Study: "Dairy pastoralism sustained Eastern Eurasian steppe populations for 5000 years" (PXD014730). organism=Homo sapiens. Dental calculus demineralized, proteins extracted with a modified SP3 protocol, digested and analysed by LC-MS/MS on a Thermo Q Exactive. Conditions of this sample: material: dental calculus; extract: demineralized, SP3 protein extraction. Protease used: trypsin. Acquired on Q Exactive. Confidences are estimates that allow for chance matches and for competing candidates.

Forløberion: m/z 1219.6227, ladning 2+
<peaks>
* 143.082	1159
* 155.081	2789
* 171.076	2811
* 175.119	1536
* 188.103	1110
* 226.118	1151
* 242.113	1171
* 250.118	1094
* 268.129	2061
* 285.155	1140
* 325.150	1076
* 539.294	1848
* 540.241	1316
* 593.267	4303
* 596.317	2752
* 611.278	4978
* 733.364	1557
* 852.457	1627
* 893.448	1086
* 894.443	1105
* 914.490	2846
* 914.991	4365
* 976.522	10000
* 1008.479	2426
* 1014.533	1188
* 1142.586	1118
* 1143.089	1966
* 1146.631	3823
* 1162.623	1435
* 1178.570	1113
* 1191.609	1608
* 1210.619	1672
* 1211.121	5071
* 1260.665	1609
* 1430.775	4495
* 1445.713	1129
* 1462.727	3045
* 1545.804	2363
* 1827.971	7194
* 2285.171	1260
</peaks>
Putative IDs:
1) GPP[+15.9949]GSAGAPGKDGLNGLP[+15.9949]GPIGPP[+15.9949]GPR: 60%
Observed mass: 2437.231 Da
Peak annotations:
175.119  y1+
539.294  y5+
596.317  y6+
976.522  y10+
1146.631  y12+
1260.665  y13+
1430.775  y15+
1545.804  y16+
1827.971  y19+
914.490  y19++
1142.586  y25++
155.081  b2+
268.129  b3+
325.150  b4+
540.241  b7+
611.278  b8+
893.448  b11+
1008.479  b12+
1178.570  b14+
1462.727  b17+
250.118  b3-H2O+
593.267  b8-H2O+
1445.713  b17-NH3+
1210.619  p-H2O++
1211.121  p-NH3++
143.082  int(P[+15.9949]G-CO)
171.076  int(P[+15.9949]G)
226.118  int(GAP)
285.155  int(GLN)
914.991  y19++ isotope
1143.089  y25++ isotope